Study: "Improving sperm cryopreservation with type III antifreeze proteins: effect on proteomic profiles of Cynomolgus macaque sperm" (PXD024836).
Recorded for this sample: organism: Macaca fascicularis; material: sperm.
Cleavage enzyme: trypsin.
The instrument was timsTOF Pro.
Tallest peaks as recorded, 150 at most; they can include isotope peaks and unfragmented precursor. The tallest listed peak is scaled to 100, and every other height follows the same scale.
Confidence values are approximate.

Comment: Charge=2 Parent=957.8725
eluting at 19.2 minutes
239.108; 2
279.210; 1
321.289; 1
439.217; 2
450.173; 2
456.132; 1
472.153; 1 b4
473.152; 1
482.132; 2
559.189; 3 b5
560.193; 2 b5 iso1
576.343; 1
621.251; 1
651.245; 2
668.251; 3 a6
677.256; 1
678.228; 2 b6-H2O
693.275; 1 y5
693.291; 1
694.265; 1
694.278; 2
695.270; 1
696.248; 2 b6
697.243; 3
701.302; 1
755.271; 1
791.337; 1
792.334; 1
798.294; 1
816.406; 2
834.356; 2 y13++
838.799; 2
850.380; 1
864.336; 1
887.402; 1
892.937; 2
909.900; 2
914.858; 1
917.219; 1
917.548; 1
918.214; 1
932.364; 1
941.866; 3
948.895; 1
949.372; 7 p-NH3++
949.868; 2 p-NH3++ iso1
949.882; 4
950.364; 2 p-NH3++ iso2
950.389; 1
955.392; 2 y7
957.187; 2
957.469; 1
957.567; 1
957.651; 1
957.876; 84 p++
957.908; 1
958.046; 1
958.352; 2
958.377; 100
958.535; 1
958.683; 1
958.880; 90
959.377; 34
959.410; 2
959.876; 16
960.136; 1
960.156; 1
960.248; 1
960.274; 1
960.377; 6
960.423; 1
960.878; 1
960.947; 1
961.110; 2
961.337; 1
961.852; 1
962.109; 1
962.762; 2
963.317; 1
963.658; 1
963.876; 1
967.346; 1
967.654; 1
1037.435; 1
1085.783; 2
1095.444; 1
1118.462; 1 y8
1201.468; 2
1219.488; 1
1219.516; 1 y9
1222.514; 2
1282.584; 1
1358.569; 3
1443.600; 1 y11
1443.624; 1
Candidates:
1. SC(cam)SHSHTYYVC(cam)GWDR [confident, 99%]
Modified residues: carbamidomethylation on C2 and carbamidomethylation on C11; Explained intensity: 26%; Observed mass: 1913.730 Da; Peptide ends: one end was not made by the enzyme